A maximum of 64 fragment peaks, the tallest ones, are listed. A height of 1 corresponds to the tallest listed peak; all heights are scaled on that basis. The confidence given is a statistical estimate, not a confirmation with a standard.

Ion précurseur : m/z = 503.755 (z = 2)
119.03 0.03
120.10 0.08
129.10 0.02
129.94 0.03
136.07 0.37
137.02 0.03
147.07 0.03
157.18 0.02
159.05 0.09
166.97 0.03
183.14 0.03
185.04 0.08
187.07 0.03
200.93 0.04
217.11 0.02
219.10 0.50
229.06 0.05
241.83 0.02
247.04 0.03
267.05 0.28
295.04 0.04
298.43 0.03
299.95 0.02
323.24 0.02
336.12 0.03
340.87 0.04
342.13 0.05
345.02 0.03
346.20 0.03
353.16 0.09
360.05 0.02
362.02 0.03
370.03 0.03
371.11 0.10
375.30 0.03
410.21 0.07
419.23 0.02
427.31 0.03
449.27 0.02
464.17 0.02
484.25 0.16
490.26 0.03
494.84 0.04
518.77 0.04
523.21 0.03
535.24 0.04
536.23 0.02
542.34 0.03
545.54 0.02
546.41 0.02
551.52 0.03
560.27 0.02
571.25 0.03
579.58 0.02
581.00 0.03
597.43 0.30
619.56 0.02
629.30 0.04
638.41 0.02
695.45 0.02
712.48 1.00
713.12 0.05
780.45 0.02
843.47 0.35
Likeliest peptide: YMDLLWR[+10.0083] 0.99
Mods: a heavy SILAC label on R7
Monoisotopic mass: 1005.4981 Da
Explained intensity: 52%
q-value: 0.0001
Protein: Nuclear pore complex protein Nup155 (NUP155, O75694)
Protein's organism: Homo sapiens
Residues whose order the peaks leave open: none
Assigned peaks:
159.05,imm W
185.04,y1
267.05,a2
295.04,b2
353.16,y2-H2O
371.11,y2
410.21,b3
484.25,y3
523.21,b4
597.43,y4
712.48,y5
843.47,y6

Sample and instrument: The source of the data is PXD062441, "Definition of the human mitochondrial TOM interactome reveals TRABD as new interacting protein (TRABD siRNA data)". The sample analysed here came from Homo sapiens. The proteins had been digested by trypsin. Fragmentation: HCD; instrument: Orbitrap Ascend. Fragments were measured at unit resolution, so match them within 0.5 m/z.